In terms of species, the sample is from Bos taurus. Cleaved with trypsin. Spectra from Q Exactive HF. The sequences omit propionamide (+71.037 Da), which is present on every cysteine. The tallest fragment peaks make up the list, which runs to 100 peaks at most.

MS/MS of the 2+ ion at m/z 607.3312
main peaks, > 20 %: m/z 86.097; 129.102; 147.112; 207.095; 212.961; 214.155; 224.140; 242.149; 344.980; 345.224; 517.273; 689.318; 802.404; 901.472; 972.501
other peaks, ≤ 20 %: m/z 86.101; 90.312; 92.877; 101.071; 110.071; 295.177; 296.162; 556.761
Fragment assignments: 517.273: y(4) | 689.318: y(6) | 802.404: y(7) | 901.472: y(8) | 972.501: y(9) | 242.149: b(2) | 224.140: b(2)-H2O | 295.177: b(3)-H2O | 296.162: b(3)-NH3 | 101.071: a(1) | 214.155: a(2) | 86.097: L/I immonium
First choice: QLAVIGDDINR
Probability: 99%
Mods: none
Calculated monoisotopic mass: 1212.6463 Da
Precursor error: +1.3 ppm
Bond coverage: 5 of 10
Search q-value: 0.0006
Protein match: Bcl-2 homologous antagonist/killer (BAK1, F6Q2T9)
Location: 135-145
Precursor neutral mass: 1212.648 Da
Residues the ladder does not order: Q1-L2, G6-D7, D8-R11